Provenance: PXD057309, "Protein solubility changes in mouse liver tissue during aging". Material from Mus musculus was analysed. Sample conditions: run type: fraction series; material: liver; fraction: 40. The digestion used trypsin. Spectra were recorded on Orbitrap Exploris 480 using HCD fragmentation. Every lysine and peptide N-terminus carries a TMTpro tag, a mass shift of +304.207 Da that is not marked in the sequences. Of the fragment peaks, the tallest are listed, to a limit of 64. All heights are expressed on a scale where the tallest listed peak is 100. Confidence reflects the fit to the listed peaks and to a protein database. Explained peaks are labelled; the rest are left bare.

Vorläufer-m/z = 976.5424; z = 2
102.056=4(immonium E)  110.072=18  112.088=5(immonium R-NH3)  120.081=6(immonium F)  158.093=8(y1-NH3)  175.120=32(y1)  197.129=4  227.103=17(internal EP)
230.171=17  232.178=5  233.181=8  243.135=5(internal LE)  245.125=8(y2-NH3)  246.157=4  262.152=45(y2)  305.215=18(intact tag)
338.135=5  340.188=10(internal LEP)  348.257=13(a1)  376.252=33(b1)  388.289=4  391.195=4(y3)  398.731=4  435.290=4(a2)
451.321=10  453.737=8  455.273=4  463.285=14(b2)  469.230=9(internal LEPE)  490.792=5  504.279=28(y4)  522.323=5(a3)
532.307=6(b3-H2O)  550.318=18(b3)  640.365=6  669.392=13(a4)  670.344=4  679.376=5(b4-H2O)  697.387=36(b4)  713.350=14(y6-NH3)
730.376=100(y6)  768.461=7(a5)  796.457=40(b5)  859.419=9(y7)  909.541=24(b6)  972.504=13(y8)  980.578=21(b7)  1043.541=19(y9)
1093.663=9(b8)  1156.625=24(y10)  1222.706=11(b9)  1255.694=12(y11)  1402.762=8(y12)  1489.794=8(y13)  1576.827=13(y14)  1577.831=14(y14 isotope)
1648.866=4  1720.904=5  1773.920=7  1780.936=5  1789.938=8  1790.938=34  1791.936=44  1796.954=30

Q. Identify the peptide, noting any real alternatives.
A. ASSFVLALEPELESR
ID confidence: confident, 99%
Other contenders: none in contention

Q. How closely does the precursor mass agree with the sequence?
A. Calculation gives m/z 976.5366, hence an error of +5.9 ppm.

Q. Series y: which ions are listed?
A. y1, y2, y3, y4, y6, y7, y8, y9, y10, y11, y12, y13 and y14.